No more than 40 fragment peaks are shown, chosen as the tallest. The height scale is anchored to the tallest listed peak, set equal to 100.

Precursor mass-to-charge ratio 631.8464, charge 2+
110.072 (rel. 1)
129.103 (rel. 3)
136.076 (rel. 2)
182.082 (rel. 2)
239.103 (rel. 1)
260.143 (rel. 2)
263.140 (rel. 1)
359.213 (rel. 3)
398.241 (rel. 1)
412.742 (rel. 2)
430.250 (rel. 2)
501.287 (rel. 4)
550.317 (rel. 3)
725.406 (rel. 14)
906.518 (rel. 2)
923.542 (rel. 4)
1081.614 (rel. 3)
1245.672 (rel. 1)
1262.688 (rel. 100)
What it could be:
1) RRLPSDVVTGY (0.99)
Modified residues: none; Formula: C55H91N17O17; Monoisotopic mass: 1261.6779 Da; Precursor error: +0.3 ppm; Backbone bonds with an ion: 5 of 10; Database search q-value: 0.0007
Fragment annotation: 182.082 is y1; 239.103 is y2; 725.406 is b6; 412.742 is b7 2+; 923.542 is b8; 1081.614 is b10; 906.518 is b8-NH3; 1262.688 is prec; 136.076 is imm(Y)

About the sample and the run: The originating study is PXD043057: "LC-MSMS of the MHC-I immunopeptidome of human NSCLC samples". Sample: Homo sapiens. Sample conditions: material: lung tumor tissue; clinical group: non-small cell lung carcinoma; extract: MHC class I immunoprecipitation (W6/32), eluted peptides. These are peptides measured without any protease digest. Spectrometer: orbitrap.